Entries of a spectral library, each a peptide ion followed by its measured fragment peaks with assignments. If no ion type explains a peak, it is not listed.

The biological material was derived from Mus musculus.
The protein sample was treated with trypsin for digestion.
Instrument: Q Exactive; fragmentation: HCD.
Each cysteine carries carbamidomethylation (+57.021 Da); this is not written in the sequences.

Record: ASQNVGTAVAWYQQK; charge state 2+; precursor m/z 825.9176
129.1019 (27) (y(1)-H2O)
136.0753 (26) (imm Y)
147.1126 (24) (y(1))
258.1440 (19) (y(2)-NH3)
386.2037 (27) (y(3)-NH3)
401.1763 (56) (b(4))
403.2298 (23) (y(3))
483.2185 (21) (b(5)-NH3)
500.2460 (24) (b(5))
566.2936 (60) (y(4))
752.3734 (41) (y(5))
823.4130 (53) (y(6))
922.4795 (24) (y(7))
993.5149 (31) (y(8))
1151.5839 (100) (y(10))
Certainty: almost certain, 99%

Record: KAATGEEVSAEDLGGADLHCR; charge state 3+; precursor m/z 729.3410
159.0759 (7) (int(TG))
175.1182 (6) (y(1))
201.0864 (6) (int(AE))
245.0757 (6) (int(ED))
288.1186 (5) (int(TGE))
293.1492 (5) (y(4)²⁺)
316.1129 (9) (int(GEE))
335.1486 (11) (y(2))
403.1452 (10) (int(SAED))
414.6923 (7) (y(7)²⁺)
417.1612 (5) (int(TGEE))
437.2193 (4) (b(9)²⁺)
443.2015 (12) (y(8)²⁺)
472.2085 (17) (y(3))
499.7429 (5) (y(9)²⁺)
558.2861 (8) (b(6))
585.2907 (24) (y(4))
687.3297 (14) (b(7))
700.3179 (20) (y(5))
771.3531 (10) (y(6))
786.3932 (19) (b(8))
828.3771 (21) (y(7))
855.4167 (11) (b(9)-H2O)
868.3752 (7) (y(8)-NH3)
873.4293 (14) (b(9))
885.3973 (100) (y(8))
944.4644 (10) (b(10))
998.4794 (18) (y(9))
1073.5062 (5) (b(11))
1113.5072 (15) (y(10))
1188.5375 (33) (b(12))
1400.6174 (11) (y(13))
Certainty: almost certain, 99%

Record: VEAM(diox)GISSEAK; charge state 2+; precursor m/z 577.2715
84.0447 (17) (imm E-H2O)
84.0810 (38) (imm K-NH3)
86.0966 (56) (imm L/I)
102.0550 (23) (imm E)
129.1018 (64) (y(1)-H2O)
130.0860 (12) (y(1)-NH3)
147.1121 (20) (y(1))
201.1226 (100) (a(2))
207.0791 (9) (int(AM(diox)-CO))
218.1491 (20) (y(2))
229.1174 (71) (b(2))
235.0739 (21) (int(AM(diox)))
292.0952 (12) (int(AM(diox)G))
300.1544 (11) (b(3))
434.2240 (13) (y(4))
521.2555 (51) (y(5))
691.3602 (43) (y(7))
854.3881 (19) (y(8))
925.4282 (57) (y(9))
1054.4666 (10) (y(10))
Certainty: highly likely, 90%